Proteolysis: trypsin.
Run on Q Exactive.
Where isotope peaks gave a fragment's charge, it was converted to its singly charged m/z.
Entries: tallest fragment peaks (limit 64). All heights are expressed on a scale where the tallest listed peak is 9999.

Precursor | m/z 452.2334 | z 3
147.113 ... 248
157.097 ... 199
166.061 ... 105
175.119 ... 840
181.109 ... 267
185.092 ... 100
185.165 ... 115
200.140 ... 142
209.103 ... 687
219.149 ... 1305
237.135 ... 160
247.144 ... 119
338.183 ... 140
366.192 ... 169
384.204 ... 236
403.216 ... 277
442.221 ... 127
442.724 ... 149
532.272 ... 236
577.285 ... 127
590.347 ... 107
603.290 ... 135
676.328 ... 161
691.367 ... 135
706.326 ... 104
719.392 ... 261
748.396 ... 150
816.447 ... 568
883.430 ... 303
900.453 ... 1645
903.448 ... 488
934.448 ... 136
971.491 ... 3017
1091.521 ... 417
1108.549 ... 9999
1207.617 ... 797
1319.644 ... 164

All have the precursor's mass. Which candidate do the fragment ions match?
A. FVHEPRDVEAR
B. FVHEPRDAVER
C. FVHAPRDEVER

C.

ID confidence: near certain
Ions assigned:
m/z 175.119: y1+
m/z 181.109: HA-CO internal
m/z 209.103: HA internal
m/z 219.149: a2+
m/z 237.135: VH internal
m/z 247.144: b2+
m/z 366.192: b3-H2O+
m/z 384.204: b3+
m/z 442.221: y7-NH3++
m/z 532.272: y4+
m/z 691.367: b6-NH3+
m/z 883.430: y7-NH3+
m/z 900.453: y7+
m/z 934.448: b8-H2O+
m/z 971.491: y8+
m/z 1091.521: y9-NH3+
m/z 1108.549: y9+
m/z 1207.617: y10+